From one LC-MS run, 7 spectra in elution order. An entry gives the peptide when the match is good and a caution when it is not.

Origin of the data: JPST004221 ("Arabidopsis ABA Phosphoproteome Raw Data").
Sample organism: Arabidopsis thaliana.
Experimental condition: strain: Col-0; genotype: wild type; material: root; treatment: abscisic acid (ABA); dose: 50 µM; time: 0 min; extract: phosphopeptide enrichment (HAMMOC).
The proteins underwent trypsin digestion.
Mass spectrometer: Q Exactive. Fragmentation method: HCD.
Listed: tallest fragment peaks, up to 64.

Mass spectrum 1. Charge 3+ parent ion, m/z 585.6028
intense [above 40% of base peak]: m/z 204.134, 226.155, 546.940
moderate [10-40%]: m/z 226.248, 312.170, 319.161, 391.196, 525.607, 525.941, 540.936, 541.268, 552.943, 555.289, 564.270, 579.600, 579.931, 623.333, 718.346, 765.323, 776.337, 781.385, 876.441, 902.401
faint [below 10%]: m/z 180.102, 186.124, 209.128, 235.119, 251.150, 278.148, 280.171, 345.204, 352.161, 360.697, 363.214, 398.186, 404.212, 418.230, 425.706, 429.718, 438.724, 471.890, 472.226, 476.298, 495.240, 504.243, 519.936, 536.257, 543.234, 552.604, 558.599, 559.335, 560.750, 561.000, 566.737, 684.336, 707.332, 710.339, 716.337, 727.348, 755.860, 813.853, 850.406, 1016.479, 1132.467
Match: KPHLM[+15.9949]PSS[+79.9663]PEHVDGK [secure]
Chemical formula: C72H116N21O26PS | Residues whose order the peaks leave open: G14-K15
Peak annotations: 186.124 = y_2-H2O; 204.134 = y_2; 209.128 = b_2-NH3; 226.155 = b_2; 235.119 = int PH; 251.150 = int HL; 278.148 = y_5^2+; 312.170 = b_5^2+; 319.161 = y_3; 345.204 = b_3-H2O; 352.161 = int HVD; 360.697 = b_6^2+; 363.214 = b_3; 391.196 = y_7^2+; 398.186 = int HLM[+15.9949]; 404.212 = b_7^2+; 418.230 = y_4; 425.706 = y_8-H3PO4^2+; 438.724 = b_8-H3PO4^2+; 476.298 = b_4; 495.240 = int PHLM[+15.9949]; 552.943 = precursor-H3PO4^3+; 555.289 = y_5; 559.335 = b_5-CH4SO; 564.270 = precursor-CH4SO^3+; 566.737 = y_10^2+; 579.600 = precursor-H2O^3+; 579.931 = precursor-NH3^3+; 623.333 = b_5; 684.336 = y_6; 716.337 = y_13-H3PO4^2+; 727.348 = b_13-H3PO4^2+; 755.860 = b_14-H3PO4^2+; 765.323 = y_13^2+; 776.337 = b_13^2+; 781.385 = y_7; 813.853 = y_14^2+; 850.406 = y_8-H3PO4; 876.441 = b_8-H3PO4; 1132.467 = y_10

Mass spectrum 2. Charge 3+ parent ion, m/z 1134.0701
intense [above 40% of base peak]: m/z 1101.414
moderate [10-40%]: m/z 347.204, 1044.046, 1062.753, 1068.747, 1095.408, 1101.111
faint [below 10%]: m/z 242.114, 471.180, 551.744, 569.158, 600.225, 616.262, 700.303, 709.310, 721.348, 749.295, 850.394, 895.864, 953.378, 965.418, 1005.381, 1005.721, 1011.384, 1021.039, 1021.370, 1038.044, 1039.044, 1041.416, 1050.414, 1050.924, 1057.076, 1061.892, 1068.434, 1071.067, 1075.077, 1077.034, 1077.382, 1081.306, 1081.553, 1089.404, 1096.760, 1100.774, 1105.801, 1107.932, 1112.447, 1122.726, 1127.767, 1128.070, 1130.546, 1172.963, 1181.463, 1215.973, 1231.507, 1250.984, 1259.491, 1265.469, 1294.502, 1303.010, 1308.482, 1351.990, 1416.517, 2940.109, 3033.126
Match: TAS[+79.9663]NDESSS[+79.9663]FDGHDEEDSVEHDESTADTAR [favoured] / T[+79.9663]ASNDESSS[+79.9663]FDGHDEEDSVEHDESTADTAR [outside chance] / TAS[+79.9663]NDESS[+79.9663]SFDGHDEEDSVEHDESTADTAR [outside chance]
Peak annotations, assuming the first: 242.114 = b_3-H3PO4; 347.204 = y_3; 471.180 = b_5-H3PO4; 551.744 = y_10^2+; 569.158 = b_5; 600.225 = b_6-H3PO4; 616.262 = y_11^2+; 700.303 = y_13-H2O^2+; 709.310 = y_13^2+; 721.348 = y_7; 850.394 = y_8; 895.864 = y_16^2+; 953.378 = y_17^2+; 965.418 = y_9; 1021.039 = y_27^3+; 1021.370 = y_27^3+ M+1; 1041.416 = y_19-H2O^2+; 1050.414 = y_19^2+; 1050.924 = y_19^2+ M+1; 1101.414 = precursor-H3PO4^3+; 1107.932 = y_20^2+; 1128.070 = precursor-H2O^3+; 1172.963 = y_21-NH3^2+; 1181.463 = y_21^2+; 1215.973 = y_22-H3PO4^2+; 1231.507 = y_11; 1259.491 = y_23-H3PO4^2+; 1303.010 = y_24-H3PO4^2+; 1308.482 = y_23^2+; 1351.990 = y_24^2+; 1416.517 = y_25^2+

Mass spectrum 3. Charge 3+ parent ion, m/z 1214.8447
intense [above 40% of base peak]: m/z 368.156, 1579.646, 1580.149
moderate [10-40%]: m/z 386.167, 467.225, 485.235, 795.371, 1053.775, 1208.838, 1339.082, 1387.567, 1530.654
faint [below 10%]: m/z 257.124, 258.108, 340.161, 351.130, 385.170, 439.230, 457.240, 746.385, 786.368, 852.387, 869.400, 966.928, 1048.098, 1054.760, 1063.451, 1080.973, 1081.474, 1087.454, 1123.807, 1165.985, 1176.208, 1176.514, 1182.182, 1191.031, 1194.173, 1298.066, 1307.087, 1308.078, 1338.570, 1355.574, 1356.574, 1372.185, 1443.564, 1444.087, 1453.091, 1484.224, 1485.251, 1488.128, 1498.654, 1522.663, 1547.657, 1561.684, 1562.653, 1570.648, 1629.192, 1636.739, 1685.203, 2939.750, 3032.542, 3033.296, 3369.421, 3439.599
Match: EQQVPSAEPGEYS[+79.9663]PMPHHSSLSTSM[+15.9949]GPSSYEGR [probable]
Chemical formula: C149H225N42O59PS2 | Residues whose order the peaks leave open: E1-Q2, P5-E8, P9-S13, P16-H18, S19-M25, P27-R33
Peak annotations: 257.124 = int QQ; 258.108 = b_2; 368.156 = b_3-H2O; 385.170 = int PSAE; 386.167 = b_3; 457.240 = a_4; 467.225 = b_4-H2O; 485.235 = b_4; 795.371 = y_7; 852.387 = y_8; 869.400 = b_8; 966.928 = y_18^2+; 1080.973 = y_20^2+; 1081.474 = y_20^2+ M+1; 1182.182 = precursor-H3PO4^3+; 1208.838 = precursor-H2O^3+; 1338.570 = y_25-H3PO4^2+; 1339.082 = y_25-H3PO4^2+ M+1; 1355.574 = y_25-CH4SO^2+; 1387.567 = y_25^2+; 1443.564 = y_26-NH3^2+; 1530.654 = y_29-H3PO4^2+; 1561.684 = y_15; 1570.648 = y_29-H2O^2+; 1579.646 = b_14; 1629.192 = y_30^2+

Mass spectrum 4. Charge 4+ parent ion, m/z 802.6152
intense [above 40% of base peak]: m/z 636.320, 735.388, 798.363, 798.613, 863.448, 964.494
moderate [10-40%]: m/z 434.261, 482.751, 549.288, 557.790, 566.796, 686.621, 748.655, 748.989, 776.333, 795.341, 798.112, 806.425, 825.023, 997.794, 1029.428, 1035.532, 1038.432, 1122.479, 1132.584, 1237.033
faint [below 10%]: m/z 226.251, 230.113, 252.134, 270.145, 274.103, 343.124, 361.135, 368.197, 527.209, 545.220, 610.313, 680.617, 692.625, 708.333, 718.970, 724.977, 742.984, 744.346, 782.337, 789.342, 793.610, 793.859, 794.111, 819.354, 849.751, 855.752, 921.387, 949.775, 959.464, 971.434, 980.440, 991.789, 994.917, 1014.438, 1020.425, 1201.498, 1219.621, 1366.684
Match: TDGSTT[+79.9663]PAYAHGQHHSIFSPATGAVSDSSLK [uncertain] / TDGSTTPAY[+79.9663]AHGQHHSIFSPATGAVSDSSLK [outside chance] / TDGSTTPAYAHGQHHS[+79.9663]IFSPATGAVSDSSLK [outside chance] / TDGST[+79.9663]TPAYAHGQHHSIFSPATGAVSDSSLK [outside chance]
Protein match: Phosphoenolpyruvate carboxykinase (ATP) 1 (PCK1, Q9T074)
Peak annotations, assuming the first: 230.113 = int ATG; 252.134 = int PAT-H2O; 270.145 = int PAT; 274.103 = b_3; 343.124 = b_4-H2O; 361.135 = b_4; 368.197 = y_7^2+; 434.261 = y_4; 482.751 = y_10^2+; 545.220 = b_6-H3PO4; 549.288 = y_5; 557.790 = y_12-H2O^2+; 566.796 = y_12^2+; 610.313 = y_13^2+; 636.320 = y_6; 692.625 = b_19^3+; 724.977 = b_20^3+; 735.388 = y_7; 748.655 = b_21^3+; 748.989 = b_21^3+ M+1; 782.337 = b_22^3+; 798.112 = precursor-H2O^4+; 798.363 = precursor-NH3^4+; 798.613 = precursor-NH3^4+ M+1; 806.425 = y_8; 825.023 = b_24^3+; 855.752 = y_25^3+; 863.448 = y_9; 921.387 = b_17^2+; 949.775 = y_27^3+; 964.494 = y_10; 994.917 = b_18^2+; 997.794 = y_29^3+; 1029.428 = b_19-H2O^2+; 1035.532 = y_11; 1038.432 = b_19^2+; 1122.479 = b_21^2+; 1132.584 = y_12; 1219.621 = y_13; 1237.033 = b_24^2+; 1366.684 = y_14

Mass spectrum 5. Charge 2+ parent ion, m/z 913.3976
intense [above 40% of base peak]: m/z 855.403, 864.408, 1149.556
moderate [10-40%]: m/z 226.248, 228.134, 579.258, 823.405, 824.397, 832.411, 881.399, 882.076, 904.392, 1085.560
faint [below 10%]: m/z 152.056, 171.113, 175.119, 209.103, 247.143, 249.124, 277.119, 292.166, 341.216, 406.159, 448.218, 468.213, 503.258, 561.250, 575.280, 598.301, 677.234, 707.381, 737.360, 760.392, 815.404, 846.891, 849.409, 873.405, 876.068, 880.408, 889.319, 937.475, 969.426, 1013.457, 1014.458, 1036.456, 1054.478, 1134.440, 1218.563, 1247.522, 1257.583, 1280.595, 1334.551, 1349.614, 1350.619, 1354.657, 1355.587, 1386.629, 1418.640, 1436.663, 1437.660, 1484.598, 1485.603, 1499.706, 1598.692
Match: KYSS[+79.9663]MPDISGLSM[+15.9949]SAR [favoured] / KYS[+79.9663]SMPDISGLSM[+15.9949]SAR [outside chance]
Peak annotations, assuming the first: 175.119 = y_1; 292.166 = b_2; 448.218 = b_4-H3PO4; 503.258 = y_5-CH4SO; 575.280 = y_11^2+; 579.258 = b_5-H3PO4; 677.234 = b_5; 737.360 = y_7; 760.392 = y_8-CH4SO; 824.397 = y_8; 864.408 = precursor-H3PO4^2+; 881.399 = precursor-CH4SO^2+; 889.319 = b_7; 904.392 = precursor-H2O^2+; 937.475 = y_9; 1085.560 = y_11-CH4SO; 1149.556 = y_11; 1280.595 = y_12; 1349.614 = y_13-H3PO4; 1350.619 = y_13-H3PO4 M+1; 1436.663 = y_14-H3PO4; 1437.660 = y_14-H3PO4 M+1

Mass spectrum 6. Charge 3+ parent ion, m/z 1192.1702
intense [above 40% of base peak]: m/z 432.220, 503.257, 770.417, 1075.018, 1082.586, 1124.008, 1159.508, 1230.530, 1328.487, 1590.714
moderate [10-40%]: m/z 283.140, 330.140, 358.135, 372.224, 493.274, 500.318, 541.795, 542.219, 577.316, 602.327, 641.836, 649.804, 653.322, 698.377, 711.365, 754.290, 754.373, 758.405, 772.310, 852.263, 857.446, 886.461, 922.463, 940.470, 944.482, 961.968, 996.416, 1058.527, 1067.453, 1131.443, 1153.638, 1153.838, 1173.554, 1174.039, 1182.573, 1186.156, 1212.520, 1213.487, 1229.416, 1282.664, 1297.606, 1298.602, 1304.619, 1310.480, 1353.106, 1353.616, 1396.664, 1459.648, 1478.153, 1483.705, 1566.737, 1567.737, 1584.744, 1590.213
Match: TGGNT[+79.9663]ETETEEVPEAS[+79.9663]EEEIEAPVQEEKPQK [uncertain] / TGGNTET[+79.9663]ETEEVPEAS[+79.9663]EEEIEAPVQEEKPQK [outside chance] / T[+79.9663]GGNTETETEEVPEAS[+79.9663]EEEIEAPVQEEKPQK [outside chance]
Peak annotations, assuming the first: 330.140 = b_4; 372.224 = y_3; 493.274 = y_8^2+; 500.318 = y_4; 541.795 = y_9^2+; 542.219 = b_6-H3PO4; 577.316 = y_10^2+; 641.836 = y_11^2+; 698.377 = y_12^2+; 711.365 = int PVQEEK; 758.405 = y_6; 772.310 = b_8-H3PO4; 886.461 = y_7; 961.968 = y_17-H3PO4^2+; 1075.018 = y_19-H3PO4^2+; 1082.586 = y_9; 1124.008 = y_19^2+; 1131.443 = b_11-H3PO4; 1159.508 = precursor-H3PO4^3+; 1186.156 = precursor-H2O^3+; 1229.416 = b_11; 1282.664 = y_11; 1310.480 = b_12-H2O; 1328.487 = b_12; 1353.106 = y_23^2+; 1353.616 = y_23^2+ M+1; 1459.648 = y_25-NH3^2+

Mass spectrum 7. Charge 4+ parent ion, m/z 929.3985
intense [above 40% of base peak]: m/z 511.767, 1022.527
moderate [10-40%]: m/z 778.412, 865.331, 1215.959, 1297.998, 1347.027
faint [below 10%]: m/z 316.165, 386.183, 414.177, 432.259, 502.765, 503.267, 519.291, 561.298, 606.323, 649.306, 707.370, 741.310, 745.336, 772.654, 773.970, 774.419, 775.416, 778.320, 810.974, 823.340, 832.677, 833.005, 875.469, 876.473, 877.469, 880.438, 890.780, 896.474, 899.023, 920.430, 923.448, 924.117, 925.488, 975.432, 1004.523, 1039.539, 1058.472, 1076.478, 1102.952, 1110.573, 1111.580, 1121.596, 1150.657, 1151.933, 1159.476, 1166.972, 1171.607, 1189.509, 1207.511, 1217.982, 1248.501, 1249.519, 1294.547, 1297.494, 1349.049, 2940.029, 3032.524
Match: [+42.0106]-AYHPAYTETMSM[+15.9949]GGGSS[+79.9663]HGGGQQYVPFATSSGSLR [uncertain] / [+42.0106]-AYHPAYTETMSM[+15.9949]GGGS[+79.9663]SHGGGQQYVPFATSSGSLR [uncertain]
Peak annotations, assuming the first: 316.165 = int PFA; 386.183 = a_3; 414.177 = b_3; 432.259 = y_4; 502.765 = y_10-H2O^2+; 503.267 = y_10-H2O^2+ M+1; 511.767 = y_10^2+; 519.291 = y_5; 561.298 = y_11^2+; 606.323 = y_6; 707.370 = y_7; 745.336 = b_6; 778.320 = b_14^2+; 778.412 = y_8; 810.974 = b_23^3+; 865.331 = b_24^3+; 925.488 = y_9; 975.432 = b_8; 1004.523 = y_10-H2O; 1022.527 = y_10; 1058.472 = b_9-H2O; 1076.478 = b_9; 1102.952 = b_22-H3PO4^2+; 1121.596 = y_11; 1151.933 = b_22^2+; 1166.972 = b_23-H3PO4^2+; 1189.509 = b_10-H2O; 1207.511 = b_10; 1215.959 = b_23^2+; 1248.501 = b_24-H3PO4^2+; 1294.547 = b_11; 1297.494 = b_24^2+; 1297.998 = b_24^2+ M+1; 1347.027 = b_25^2+